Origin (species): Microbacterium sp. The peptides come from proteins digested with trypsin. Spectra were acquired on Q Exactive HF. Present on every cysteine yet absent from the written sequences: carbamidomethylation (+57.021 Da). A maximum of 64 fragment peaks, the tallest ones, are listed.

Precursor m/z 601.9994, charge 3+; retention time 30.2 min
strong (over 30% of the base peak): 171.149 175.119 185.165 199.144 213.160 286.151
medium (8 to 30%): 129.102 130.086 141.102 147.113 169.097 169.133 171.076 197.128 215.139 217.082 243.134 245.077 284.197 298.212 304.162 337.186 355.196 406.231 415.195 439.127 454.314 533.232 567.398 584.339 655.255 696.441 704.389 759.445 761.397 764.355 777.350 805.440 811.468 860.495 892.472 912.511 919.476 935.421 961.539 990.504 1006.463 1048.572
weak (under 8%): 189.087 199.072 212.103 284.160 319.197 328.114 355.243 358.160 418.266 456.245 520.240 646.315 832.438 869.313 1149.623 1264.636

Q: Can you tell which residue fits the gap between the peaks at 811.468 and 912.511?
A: The peaks are 101.043 apart, matching threonine (T) with residue mass 101.048.

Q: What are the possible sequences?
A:
1) RVVVLEDTSTTGQSALK (very strong)

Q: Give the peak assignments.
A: y1-H2O (129.102), y1-NH3 (130.086), y1 (147.113), b5^2+ (284.197), b3 (355.243), b7^2+ (406.231), y4 (418.266), b4 (454.314), b5 (567.398), b6 (696.441), y7 (704.389), y8 (805.440), b7 (811.468), y9 (892.472), b8 (912.511)
Likely interfering peptide: VPASAMLGDEGR, charge 2, m/z 601.79; its peaks: y1 (175.119), b2 (197.128), b4 (355.196), y5 (533.232), y6 (646.315), y7 (777.350), y9 (935.421), y10 (1006.463)